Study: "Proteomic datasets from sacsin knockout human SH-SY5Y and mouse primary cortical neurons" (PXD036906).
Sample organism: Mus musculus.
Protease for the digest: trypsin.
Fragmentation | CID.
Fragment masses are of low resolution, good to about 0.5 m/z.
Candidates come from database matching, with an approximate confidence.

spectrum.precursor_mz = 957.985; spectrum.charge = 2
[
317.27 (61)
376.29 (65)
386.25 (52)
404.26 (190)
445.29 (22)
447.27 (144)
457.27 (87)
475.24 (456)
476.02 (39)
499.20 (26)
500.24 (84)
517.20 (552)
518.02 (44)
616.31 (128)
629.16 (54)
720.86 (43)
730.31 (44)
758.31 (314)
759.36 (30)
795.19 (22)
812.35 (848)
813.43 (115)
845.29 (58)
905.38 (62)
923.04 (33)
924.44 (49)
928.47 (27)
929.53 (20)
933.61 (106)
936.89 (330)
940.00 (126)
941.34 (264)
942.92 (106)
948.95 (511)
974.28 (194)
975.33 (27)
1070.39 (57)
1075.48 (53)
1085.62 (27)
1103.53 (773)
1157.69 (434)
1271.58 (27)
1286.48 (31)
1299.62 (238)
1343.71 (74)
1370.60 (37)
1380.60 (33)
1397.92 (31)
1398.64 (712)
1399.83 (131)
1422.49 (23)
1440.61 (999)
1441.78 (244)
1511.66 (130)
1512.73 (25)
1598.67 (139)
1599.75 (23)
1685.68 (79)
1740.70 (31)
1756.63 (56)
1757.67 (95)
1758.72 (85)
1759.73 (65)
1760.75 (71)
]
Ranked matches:
- [TMT6plex]-SSAPGESEEPVVPSASR (confidence 99%)
Modified residues: a TMT 6/10/11-plex tag on the N-terminus
Elemental formula: C77[13C]4H132N21[15N]O31
Theoretical neutral mass: 1913.9533 Da
Share of listed intensity explained: 86%
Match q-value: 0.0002
Protein match: Spectrin beta chain (Sptbn2, Q68FG2)
Residues: 2331-2347
Precursor neutral mass: 1913.955 Da
Peptide ends: one end was not made by the enzyme
Peak identities:
- y5, 517.20
- y6, 616.31
- y8, 812.35
- y9, 941.34
- y10, 1070.39
- y11, 1157.69
- y12, 1286.48
- y13, 1343.71
- y14, 1440.61
- y14^2, 720.86
- y15, 1511.66
- y16, 1598.67
- b1, 317.27
- b2, 404.26
- b3, 475.24
- b5, 629.16
- b6, 758.31
- b7, 845.29
- b8, 974.28
- b9, 1103.53
- b11, 1299.62
- b12, 1398.64
- b16, 1740.70
- y5-18, 499.20
- y5-17, 500.24
- y9-17, 924.44
- b2-18, 386.25
- b3-18, 457.27
- b12-18, 1380.60
- a2, 376.29
- a3, 447.27
- a6, 730.31
- a9, 1075.48
- a11, 1271.58
- a12, 1370.60
- p-18^2, 948.95
- y5 13C, 518.02
- b6 13C, 759.36
- y8 13C, 813.43
- b8 13C, 975.33
- b12 13C, 1399.83
- y14 13C, 1441.78
- y15 13C, 1512.73
- y16 13C, 1599.75